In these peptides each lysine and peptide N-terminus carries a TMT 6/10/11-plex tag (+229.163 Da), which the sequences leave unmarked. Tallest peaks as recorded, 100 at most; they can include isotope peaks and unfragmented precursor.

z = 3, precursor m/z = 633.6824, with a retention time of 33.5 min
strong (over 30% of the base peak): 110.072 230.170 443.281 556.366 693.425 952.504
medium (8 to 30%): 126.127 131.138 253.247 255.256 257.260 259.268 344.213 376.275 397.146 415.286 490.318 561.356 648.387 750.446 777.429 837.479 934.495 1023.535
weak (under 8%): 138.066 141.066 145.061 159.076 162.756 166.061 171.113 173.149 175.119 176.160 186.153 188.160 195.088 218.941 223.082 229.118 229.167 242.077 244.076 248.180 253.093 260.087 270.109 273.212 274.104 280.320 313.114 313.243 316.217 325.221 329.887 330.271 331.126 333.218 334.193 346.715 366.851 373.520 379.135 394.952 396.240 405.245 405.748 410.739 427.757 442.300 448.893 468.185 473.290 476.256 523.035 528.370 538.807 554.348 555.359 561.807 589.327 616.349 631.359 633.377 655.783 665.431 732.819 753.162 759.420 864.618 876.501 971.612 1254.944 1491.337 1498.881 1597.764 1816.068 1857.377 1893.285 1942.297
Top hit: NVIHGSDAVESANK
ID confidence: 0.99
PTMs: only the fixed ones | Mass error: -0.5 ppm | Share of listed intensity explained: 76% | Backbone bonds with an ion: 13 of 13 | Neutral mass: 1898.025 Da | Order not shown by the fragments: none
Assigned peaks: imm H 110.07 | tag reporter 126.13 | tag reporter 131.14 | internal-SA-H2O 141.07 | internal-GS 145.06 | internal-SA 159.08 | internal-AV 171.11 | internal-HG 195.09 | internal-VE 229.12 | intact tag 230.17 | internal-GSD-H2O 242.08 | internal-GSD 260.09 | internal-SDA 274.10 | a1 316.22 | internal-GSDA 331.13 | b1 344.21 | y1 376.28 | internal-HGSD 397.15 | a2 415.29 | b2 443.28 | y2-NH3 473.29 | y2 490.32 | a3 528.37 | b3 556.37 | y3 561.36 | b9²⁺ 561.81 | y4-NH3 631.36 | y4 648.39 | a4 665.43 | b4 693.43 | b5 750.45 | y5-H2O 759.42 | y5 777.43 | b6 837.48 | y6 876.50 | b7-H2O 934.50 | b7 952.50 | b8 1023.54

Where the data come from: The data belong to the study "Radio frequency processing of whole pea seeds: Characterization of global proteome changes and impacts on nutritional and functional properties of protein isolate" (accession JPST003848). Source organism: Lathyrus oleraceus subsp. oleraceus. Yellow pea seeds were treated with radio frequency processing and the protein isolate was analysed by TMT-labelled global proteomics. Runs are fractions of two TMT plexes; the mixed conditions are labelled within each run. Sample conditions: material: seed protein isolate. Proteolysis was carried out with trypsin. Acquisition was done on Q Exactive.